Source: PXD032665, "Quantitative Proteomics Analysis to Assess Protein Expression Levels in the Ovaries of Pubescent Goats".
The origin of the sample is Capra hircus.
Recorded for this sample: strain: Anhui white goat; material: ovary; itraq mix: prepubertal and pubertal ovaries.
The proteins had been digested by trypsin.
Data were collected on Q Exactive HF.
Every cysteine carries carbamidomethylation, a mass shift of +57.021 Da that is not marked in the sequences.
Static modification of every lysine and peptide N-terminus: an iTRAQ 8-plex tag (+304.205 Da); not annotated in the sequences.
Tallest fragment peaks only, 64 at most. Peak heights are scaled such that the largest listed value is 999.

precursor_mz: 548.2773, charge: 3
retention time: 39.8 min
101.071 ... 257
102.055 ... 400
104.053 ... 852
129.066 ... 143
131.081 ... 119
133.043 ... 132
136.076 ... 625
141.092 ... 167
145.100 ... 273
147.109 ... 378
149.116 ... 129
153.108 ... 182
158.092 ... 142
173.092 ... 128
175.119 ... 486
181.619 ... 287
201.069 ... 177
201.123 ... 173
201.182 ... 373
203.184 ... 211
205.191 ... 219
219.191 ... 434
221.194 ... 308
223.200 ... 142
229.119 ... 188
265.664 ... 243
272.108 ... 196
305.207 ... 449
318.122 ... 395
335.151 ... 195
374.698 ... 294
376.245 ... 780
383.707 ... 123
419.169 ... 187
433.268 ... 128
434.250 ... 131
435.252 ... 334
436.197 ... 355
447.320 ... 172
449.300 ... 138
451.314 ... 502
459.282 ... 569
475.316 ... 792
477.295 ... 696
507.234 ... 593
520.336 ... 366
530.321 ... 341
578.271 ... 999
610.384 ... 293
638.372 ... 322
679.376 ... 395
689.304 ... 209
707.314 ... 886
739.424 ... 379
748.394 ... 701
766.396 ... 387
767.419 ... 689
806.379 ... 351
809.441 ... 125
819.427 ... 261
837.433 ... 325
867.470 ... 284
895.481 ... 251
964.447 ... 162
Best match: ATAMSAVEAATCR, high
Modified residues: only the fixed ones
Chemical formula: C59[13C]7H115N20[15N]O23S2
Theoretical neutral mass: 1641.8121 Da
Mass error: -1.3 ppm
Matched intensity: 54%
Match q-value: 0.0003
Source protein: Pyrroline-5-carboxylate reductase (PYCR3, A0A452EV97)
Position in protein: 257-269
Measured neutral mass: 1641.810 Da
Ions assigned:
102.055 immonium E
104.053 immonium M
133.043 immonium C(cam)
158.092 y1-NH3+
173.092 internal TA
175.119 y1+
201.123 internal VE-CO
229.119 internal VE
318.122 y2-NH3+
335.151 y2+
376.245 b1+
419.169 y3-NH3+
436.197 y3+
449.300 a2+
459.282 b2-H2O+
477.295 b2+
507.234 y4+
520.336 a3+
530.321 b3-H2O+
578.271 y5+
679.376 b4+
689.304 y6-H2O+
707.314 y6+
748.394 b5-H2O+
766.396 b5+
806.379 y7+
819.427 b6-H2O+
837.433 b6+
964.447 y9+